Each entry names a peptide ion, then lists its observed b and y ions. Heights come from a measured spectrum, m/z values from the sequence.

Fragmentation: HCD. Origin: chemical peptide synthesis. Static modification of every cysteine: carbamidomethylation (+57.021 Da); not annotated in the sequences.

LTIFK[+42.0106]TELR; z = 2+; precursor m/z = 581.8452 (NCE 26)
```
1049.599; 13.0 y8
948.551; 57.0 y7
835.467; 100.0 y6
688.399; 52.0 y5
645.397; 3.0 b5
525.303; 10.0 y8++
518.293; 42.0 y4
475.292; 17.0 b4
474.779; 57.0 y7++
418.237; 28.0 y6++
417.246; 7.0 y3
344.703; 2.0 y5++
328.223; 5.0 b3
288.203; 8.0 y2
215.139; 36.0 b2
175.119; 7.0 y1
```

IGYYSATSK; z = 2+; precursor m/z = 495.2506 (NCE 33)
```
876.410; 100.0 y8
819.388; 27.0 y7
656.325; 51.0 y6
493.262; 47.0 y5
406.230; 13.0 y4
335.193; 25.0 y3
334.176; 5.0 b3
234.145; 15.0 y2
171.113; 18.0 b2
147.113; 6.0 y1
```

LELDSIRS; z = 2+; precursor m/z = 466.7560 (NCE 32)
```
819.421; 35.0 y7
690.378; 100.0 y6
577.294; 42.0 y5
462.267; 38.0 y4
375.235; 6.0 y3
262.151; 3.0 y2
243.134; 38.0 b2
```

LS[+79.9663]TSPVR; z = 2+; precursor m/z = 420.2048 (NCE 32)
```
726.318; 9.0 y6
559.320; 66.0 y5
458.272; 75.0 y4
371.240; 100.0 y3
281.090; 12.0 b2
274.187; 7.0 y2
229.640; 11.0 y4++
175.119; 56.0 y1
```

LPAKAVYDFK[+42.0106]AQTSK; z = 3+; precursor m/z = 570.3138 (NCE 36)
```
1299.658; 12.0 y11
1228.621; 11.0 y10
1129.552; 22.0 y9
1005.540; 9.0 b9
966.489; 21.0 y8
858.472; 15.0 b8
851.462; 27.0 y7
798.425; 6.0 y14++
749.899; 3.0 y13++
743.445; 8.0 b7
714.380; 9.0 y12++
704.394; 55.0 y6
580.382; 17.0 b6
534.288; 100.0 y5
481.313; 12.0 b5
463.251; 20.0 y4
429.740; 1.0 b8++
426.235; 8.0 y7++
410.276; 7.0 b4
352.701; 7.0 y6++
335.193; 41.0 y3
282.181; 4.0 b3
234.145; 24.0 y2
211.144; 7.0 b2
147.113; 13.0 y1
```

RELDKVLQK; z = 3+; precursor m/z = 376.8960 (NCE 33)
```
854.509; 3.0 b7
741.425; 12.0 b6
642.357; 53.0 b5
615.419; 2.0 y5
514.262; 100.0 b4
487.324; 18.0 y4
427.758; 6.0 b7++
399.235; 28.0 b3
388.255; 31.0 y3
308.213; 2.0 y5++
286.151; 33.0 b2
275.171; 15.0 y2
244.166; 2.0 y4++
147.113; 21.0 y1
```

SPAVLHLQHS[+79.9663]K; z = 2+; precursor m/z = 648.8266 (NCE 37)
```
1112.561; 1.0 y9
983.542; 4.0 b9
942.456; 4.0 y7
846.483; 7.0 b8
829.372; 4.0 y6
718.425; 9.0 b7
692.313; 4.0 y5
605.341; 11.0 b6
468.282; 9.0 b5
451.170; 3.0 y3
355.198; 36.0 b4
314.111; 3.0 y2
256.129; 100.0 b3
185.092; 45.0 b2
147.113; 3.0 y1
```

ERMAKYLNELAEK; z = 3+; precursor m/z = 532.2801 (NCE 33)
```
979.509; 15.8 y8
892.471; 5.3 b7
816.446; 47.4 y7
779.387; 21.1 b6
724.864; 15.8 b12++
703.362; 84.2 y6
660.342; 15.8 b11++
624.824; 15.8 b10++
616.324; 100.0 b5
589.319; 36.8 y5
568.282; 26.3 b9++
503.761; 5.3 b8++
490.258; 5.3 y8++
488.229; 42.1 b4
460.277; 31.6 y4
446.739; 31.6 b7++
417.191; 10.5 b3
390.197; 57.9 b6++
347.193; 42.1 y3
286.151; 10.5 b2
276.155; 26.3 y2
147.113; 84.2 y1
```

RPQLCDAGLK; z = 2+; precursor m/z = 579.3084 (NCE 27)
```
1011.504; 60.0 b9
1001.508; 7.0 y9
904.456; 2.0 y8
898.420; 41.0 b8
841.398; 8.0 b7
770.361; 91.0 b6
663.313; 1.0 y6
655.334; 3.0 b5
506.256; 3.0 b9++
503.282; 2.0 y5
501.258; 2.0 y9++
495.304; 2.0 b4
449.714; 11.0 b8++
421.203; 4.0 b7++
388.255; 100.0 y4
385.684; 4.0 b6++
382.220; 2.0 b3
317.218; 10.0 y3
260.197; 11.0 y2
254.161; 5.0 b2
147.113; 61.0 y1
```